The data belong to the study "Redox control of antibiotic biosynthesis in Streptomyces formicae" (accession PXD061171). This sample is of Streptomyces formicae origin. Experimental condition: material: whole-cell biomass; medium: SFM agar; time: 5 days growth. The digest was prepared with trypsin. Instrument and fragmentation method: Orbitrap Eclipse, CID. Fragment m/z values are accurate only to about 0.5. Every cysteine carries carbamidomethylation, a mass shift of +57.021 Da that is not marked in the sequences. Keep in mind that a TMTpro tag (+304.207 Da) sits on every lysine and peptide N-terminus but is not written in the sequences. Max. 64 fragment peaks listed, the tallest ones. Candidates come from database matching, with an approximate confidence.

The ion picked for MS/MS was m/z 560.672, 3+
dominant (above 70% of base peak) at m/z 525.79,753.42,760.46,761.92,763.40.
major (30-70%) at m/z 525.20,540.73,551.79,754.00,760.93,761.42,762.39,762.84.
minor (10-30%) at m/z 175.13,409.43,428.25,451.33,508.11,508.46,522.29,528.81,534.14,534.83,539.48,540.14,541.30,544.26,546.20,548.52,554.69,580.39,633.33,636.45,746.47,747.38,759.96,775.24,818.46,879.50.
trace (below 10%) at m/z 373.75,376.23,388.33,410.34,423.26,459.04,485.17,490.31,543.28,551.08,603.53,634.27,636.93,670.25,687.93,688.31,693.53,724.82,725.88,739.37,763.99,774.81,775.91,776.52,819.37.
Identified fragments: 175.13: y1 | 693.53: y5 | 603.53: y11++ | 376.23: b1 | 633.33: b4 | 746.47: b5 | 423.26: b6++ | 636.45: b10++ | 753.42: b12++ | 818.46: y7-NH3 | 544.26: b3-H2O | 554.69: prec-H2O+++ | 634.27: b4 iso1 | 747.38: b5 iso1 | 819.37: y7-NH3 iso1
Candidates, best first: {"AVSALVAAQRPHR": 0.99}
Formula: C67[13C]7H127N23[15N]2O19
Share of listed intensity explained: 19%
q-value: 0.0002
From protein: Uncharacterized protein (KY5_0694c, A0A291Q287)
Observed mass: 1678.994 Da
Residues whose order the peaks leave open: S3-A4, Q9-R10, P11-H12